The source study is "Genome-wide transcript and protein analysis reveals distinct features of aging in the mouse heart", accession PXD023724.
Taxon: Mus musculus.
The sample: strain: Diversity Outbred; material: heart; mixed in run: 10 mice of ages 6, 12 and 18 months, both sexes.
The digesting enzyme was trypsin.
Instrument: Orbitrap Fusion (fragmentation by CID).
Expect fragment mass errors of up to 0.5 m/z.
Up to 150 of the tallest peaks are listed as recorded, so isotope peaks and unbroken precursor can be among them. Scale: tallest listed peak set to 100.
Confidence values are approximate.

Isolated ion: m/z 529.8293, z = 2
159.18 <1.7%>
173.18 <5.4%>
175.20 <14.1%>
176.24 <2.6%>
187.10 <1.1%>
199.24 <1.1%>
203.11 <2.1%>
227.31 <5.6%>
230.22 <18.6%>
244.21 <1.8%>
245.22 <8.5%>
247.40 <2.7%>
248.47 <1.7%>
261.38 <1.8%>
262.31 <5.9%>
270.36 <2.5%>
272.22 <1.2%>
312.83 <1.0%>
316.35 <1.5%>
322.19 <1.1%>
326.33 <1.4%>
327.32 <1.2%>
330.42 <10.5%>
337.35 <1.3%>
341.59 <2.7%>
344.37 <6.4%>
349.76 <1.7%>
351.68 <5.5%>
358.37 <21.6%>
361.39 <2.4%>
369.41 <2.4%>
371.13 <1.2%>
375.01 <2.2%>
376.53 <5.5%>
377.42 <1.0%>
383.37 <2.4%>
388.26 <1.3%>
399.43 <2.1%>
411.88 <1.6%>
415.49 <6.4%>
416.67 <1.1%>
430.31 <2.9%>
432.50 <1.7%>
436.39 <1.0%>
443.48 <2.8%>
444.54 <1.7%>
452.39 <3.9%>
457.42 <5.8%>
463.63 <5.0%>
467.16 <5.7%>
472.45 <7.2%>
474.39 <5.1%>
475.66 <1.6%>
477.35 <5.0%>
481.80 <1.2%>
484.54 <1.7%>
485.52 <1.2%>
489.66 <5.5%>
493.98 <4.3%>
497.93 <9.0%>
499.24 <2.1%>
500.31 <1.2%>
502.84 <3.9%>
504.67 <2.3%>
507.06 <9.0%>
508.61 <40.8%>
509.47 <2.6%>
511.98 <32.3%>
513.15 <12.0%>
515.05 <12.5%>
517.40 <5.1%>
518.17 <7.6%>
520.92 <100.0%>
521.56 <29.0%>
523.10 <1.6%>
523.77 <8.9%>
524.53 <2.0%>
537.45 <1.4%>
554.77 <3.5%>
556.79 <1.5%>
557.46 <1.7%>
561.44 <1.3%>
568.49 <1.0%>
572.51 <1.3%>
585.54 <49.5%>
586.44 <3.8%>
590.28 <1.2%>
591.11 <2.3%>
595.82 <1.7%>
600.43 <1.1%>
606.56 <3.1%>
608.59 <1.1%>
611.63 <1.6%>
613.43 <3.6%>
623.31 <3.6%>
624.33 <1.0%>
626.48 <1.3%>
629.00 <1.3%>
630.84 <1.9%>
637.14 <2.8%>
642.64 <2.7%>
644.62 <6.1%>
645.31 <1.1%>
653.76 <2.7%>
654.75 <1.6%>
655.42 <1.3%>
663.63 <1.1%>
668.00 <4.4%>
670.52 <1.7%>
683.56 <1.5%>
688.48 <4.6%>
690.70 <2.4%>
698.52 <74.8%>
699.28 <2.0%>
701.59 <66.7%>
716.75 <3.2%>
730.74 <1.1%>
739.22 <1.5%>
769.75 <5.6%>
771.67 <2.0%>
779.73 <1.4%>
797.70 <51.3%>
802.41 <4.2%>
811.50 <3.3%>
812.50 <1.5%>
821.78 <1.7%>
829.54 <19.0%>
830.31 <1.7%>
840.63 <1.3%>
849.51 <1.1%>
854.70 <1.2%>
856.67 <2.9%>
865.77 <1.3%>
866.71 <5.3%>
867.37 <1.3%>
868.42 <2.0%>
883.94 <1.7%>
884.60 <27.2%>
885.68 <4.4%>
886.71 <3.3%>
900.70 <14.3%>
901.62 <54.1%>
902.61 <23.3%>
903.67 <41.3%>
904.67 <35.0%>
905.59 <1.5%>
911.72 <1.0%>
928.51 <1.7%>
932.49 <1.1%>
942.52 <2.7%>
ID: (tmt)-QGGILVSR (prob. 0.99)
Chemical formula: C43[13C]4H84N13[15N]O13
Theoretical neutral mass: 1057.6447 Da
Precursor mass error: -0.6 ppm
Protein's organism: Mus musculus
Order not shown by the fragments: none
Matched peaks: 175.20 y1 | 245.22 y2-NH3 | 262.31 y2 | 330.42 a1 | 358.37 b1 | 361.39 y3 | 415.49 b2 | 416.67 b2 13C | 457.42 y4-NH3 | 472.45 b3 | 474.39 y4 | 520.92 parent-H2O++ | 585.54 b4 | 586.44 b4 13C | 644.62 y6 | 698.52 b5 | 701.59 y7 | 797.70 b6 | 866.71 b7-H2O | 884.60 b7 | 885.68 b7 13C